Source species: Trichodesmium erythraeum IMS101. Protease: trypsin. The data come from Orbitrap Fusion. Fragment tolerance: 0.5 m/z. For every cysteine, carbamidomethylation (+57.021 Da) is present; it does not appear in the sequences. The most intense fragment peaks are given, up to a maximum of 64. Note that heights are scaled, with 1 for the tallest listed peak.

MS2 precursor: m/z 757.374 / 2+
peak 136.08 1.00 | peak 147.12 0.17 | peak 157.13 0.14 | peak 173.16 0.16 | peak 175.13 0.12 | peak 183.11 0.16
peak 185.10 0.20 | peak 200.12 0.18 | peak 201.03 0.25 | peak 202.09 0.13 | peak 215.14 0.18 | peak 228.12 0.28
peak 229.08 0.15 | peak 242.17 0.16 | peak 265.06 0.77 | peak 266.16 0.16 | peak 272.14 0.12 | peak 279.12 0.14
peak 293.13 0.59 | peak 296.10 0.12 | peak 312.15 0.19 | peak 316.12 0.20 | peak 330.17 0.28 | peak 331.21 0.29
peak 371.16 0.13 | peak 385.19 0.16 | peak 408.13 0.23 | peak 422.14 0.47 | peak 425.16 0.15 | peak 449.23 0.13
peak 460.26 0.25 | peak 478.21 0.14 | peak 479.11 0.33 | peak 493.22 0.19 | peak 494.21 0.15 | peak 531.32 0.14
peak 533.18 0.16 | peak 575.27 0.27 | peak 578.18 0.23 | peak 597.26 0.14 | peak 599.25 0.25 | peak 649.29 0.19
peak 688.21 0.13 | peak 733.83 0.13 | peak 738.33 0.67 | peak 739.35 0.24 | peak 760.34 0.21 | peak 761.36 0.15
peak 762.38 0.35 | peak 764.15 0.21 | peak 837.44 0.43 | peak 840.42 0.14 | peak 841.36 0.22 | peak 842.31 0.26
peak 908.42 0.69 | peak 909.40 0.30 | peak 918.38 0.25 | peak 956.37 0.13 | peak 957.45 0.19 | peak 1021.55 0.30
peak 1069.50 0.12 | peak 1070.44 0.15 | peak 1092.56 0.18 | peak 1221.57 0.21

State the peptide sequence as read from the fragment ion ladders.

Precursor record: m/z 757.374 | charge 2+ | neutral mass 1512.733 Da.

Reading from the C-terminal end, the y series starts at water plus a proton (19.018):
y1 147.12: +128.10 = K/Q
y3 331.21: +184.09 = a gap that may be A + L/I, or P + S (this step gives no order)
y4 460.26: +129.05 = E
y5 575.27: +115.01 = D
y6 738.33: +163.06 = Y
y7 837.44: +99.11 = V
y8 908.42: +70.98 = A
y9 1021.55: +113.13 = L/I
y10 1092.56: +71.01 = A
y11 1221.57: +129.01 = E
Between the last y ion and the whole peptide (MH+): 292.17 = a gap that may be E + Y (this step gives no order)

b series, read from the N-terminus, starting from a proton (1.007):
b2 293.13: +292.12 = a gap that may be E + Y (this step gives no order)
b3 422.14: +129.01 = E
b4 493.22: +71.08 = A

From these steps alone: <gap 292.12>EALAVYDE<gap 184.09>(K/Q). Mass does not tell L from I, so L stands for either.

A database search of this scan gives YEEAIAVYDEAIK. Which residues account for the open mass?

292.12 = YE (calculated 292.106)
184.09 = AI (calculated 184.121)
The peptide's calculated mass is 1512.735 Da.

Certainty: 0.99
Fragment annotation: 147.12 (y1), 242.17 (y2-H2O), 265.06 (a2), 293.13 (b2), 331.21 (y3), 422.14 (b3), 460.26 (y4), 493.22 (b4), 575.27 (y5), 578.18 (a5), 649.29 (a6), 738.33 (y6), 739.35 (y6 isotope), 837.44 (y7), 908.42 (y8), 909.40 (y8 isotope), 1021.55 (y9), 1092.56 (y10), 1221.57 (y11)